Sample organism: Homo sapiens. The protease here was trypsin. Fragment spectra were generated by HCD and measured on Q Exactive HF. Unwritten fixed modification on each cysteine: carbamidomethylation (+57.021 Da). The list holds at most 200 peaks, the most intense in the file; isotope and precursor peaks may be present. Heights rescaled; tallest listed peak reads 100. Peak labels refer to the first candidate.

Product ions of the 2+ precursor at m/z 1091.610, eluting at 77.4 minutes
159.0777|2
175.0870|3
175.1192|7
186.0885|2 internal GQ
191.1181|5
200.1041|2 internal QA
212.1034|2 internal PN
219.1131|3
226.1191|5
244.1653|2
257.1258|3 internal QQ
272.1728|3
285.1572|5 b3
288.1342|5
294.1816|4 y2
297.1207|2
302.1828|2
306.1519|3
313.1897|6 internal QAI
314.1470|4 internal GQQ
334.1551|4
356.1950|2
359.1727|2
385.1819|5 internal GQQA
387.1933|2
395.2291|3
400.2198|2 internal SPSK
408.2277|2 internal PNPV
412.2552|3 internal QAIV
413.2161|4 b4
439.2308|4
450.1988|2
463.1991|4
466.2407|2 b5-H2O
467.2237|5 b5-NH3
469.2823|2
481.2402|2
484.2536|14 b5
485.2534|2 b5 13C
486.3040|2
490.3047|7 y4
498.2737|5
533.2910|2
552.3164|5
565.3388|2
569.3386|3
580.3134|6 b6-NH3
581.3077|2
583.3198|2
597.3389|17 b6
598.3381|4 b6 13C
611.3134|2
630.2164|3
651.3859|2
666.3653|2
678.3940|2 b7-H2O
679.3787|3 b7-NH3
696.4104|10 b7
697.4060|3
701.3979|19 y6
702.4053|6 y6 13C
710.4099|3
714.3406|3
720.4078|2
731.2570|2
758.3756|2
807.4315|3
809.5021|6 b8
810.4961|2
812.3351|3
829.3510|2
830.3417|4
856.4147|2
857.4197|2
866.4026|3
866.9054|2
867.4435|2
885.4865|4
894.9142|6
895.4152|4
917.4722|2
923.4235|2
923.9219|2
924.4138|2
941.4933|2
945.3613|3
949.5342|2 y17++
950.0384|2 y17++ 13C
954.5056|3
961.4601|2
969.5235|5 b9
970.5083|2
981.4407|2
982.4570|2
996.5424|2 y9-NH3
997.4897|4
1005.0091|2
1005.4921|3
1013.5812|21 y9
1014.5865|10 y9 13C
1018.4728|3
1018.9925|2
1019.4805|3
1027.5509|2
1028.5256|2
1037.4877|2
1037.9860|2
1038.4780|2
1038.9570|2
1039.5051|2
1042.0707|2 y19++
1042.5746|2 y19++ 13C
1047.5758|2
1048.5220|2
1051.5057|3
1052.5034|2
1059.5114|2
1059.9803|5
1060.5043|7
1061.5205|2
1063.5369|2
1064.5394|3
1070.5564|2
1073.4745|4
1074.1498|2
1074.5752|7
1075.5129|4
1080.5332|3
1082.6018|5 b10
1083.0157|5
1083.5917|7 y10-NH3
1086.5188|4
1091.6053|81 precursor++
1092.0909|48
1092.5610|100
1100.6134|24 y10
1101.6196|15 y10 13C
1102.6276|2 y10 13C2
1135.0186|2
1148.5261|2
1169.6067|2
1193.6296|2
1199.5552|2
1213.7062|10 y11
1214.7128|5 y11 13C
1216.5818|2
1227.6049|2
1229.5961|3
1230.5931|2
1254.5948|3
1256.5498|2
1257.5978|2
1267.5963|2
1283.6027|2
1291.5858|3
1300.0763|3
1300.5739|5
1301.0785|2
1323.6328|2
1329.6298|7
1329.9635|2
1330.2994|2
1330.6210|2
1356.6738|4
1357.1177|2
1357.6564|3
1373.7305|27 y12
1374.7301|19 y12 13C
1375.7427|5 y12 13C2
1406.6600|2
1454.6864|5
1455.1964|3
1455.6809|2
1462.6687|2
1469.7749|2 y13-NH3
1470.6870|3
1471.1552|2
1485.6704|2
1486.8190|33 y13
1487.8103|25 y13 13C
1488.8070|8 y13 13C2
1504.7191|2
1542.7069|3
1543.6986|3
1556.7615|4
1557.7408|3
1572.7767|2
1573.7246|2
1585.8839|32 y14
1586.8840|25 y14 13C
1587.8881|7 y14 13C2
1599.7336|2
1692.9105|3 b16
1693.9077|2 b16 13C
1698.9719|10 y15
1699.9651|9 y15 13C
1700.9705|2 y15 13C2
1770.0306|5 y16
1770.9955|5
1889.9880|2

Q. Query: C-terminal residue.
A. Lysine (K).

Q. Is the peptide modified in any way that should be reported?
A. Nope.

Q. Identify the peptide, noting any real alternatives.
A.
1) VGQQAIVLCISPSKPNPVFK [very strong]

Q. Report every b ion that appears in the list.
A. b3, b4, b5, b6, b7, b8, b9, b10 and b16.